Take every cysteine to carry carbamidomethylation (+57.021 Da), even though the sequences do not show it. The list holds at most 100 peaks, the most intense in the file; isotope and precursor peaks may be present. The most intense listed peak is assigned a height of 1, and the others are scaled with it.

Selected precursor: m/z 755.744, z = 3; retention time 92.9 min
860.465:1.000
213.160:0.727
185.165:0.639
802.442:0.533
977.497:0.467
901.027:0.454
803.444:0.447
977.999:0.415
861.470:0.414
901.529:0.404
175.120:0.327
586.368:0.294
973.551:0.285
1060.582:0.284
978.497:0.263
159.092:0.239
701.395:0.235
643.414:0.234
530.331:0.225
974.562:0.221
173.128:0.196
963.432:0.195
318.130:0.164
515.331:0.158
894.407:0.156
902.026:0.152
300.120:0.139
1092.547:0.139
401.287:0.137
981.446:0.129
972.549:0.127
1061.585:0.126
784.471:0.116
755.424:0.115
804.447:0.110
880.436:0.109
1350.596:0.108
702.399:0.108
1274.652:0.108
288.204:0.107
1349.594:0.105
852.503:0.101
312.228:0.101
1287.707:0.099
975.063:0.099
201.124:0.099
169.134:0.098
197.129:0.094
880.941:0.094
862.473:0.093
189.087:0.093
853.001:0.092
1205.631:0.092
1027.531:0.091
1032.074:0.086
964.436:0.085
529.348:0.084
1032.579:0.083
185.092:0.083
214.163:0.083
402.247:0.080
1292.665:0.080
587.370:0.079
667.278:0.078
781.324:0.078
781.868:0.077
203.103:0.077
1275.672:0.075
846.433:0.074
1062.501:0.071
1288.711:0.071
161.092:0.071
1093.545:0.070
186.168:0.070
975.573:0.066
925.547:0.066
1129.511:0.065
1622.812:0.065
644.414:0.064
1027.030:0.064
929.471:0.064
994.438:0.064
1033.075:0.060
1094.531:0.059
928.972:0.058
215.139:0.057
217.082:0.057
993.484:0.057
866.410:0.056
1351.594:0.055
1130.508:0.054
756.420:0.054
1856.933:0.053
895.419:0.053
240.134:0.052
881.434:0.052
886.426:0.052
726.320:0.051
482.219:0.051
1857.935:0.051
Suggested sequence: LVVPPHGYDGGLSLGCLELLR, probability 0.99
Chemical formula: C102H165N27O29S | Calculated monoisotopic mass: 2264.1987 Da | Intensity explained: 54% | Cleavages seen: 14 of 20 | Protein: Carbamoyltransferase family protein (MXAN_1288, Q1DCS8) | Protein's organism: Myxococcus xanthus | Measured neutral mass: 2264.210 Da
Matched peaks: int VP-CO (169.134); int LS-CO (173.128); y1 (175.120); a2 (185.165); a2 13C (186.168); int VP (197.129); int LS (201.124); b2 (213.160); b2 13C (214.163); y2 (288.204); b3 (312.228); y3 (401.287); y4 (530.331); y5 (643.414); y5 13C (644.414); y7 (860.465); y7 13C (861.470); y7 13C2 (862.473); y16^2 (880.436); y16^2 13C (880.941); y17^2 (928.972); y17^2 13C (929.471); y8 (973.551); y8 13C (974.562); y8 13C2 (975.573); y18^2 (977.497); y18^2 13C (977.999); y18^2 13C2 (978.497); y19^2 (1027.030); y19^2 13C (1027.531); y9 (1060.582); y9 13C (1061.585); b11 (1092.547); b11 13C (1093.545); b12 (1205.631); b13-H2O (1274.652); y12 (1287.707); y12 13C (1288.711); b13 (1292.665); b16 (1622.812); y17 (1856.933); y17 13C (1857.935)
Looks chimeric with: STWNFHLGGEYGITDALQVR, charge 3, m/z 755.37; its peaks: b2 (189.087); y3 (402.247); y4 (515.331); y5 (586.368); y6 (701.395); y7 (802.442); b7 (886.426); y9 (972.549); b10 (1129.511); b12 (1349.594)

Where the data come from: Sample from Myxococcus xanthus DK 1622. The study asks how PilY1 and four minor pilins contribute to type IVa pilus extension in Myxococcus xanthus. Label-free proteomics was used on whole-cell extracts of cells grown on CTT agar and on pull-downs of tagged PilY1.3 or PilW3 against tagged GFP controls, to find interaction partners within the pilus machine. Sample details: strain: DK1622 derivative. Digest: trypsin. Data acquired on Q Exactive.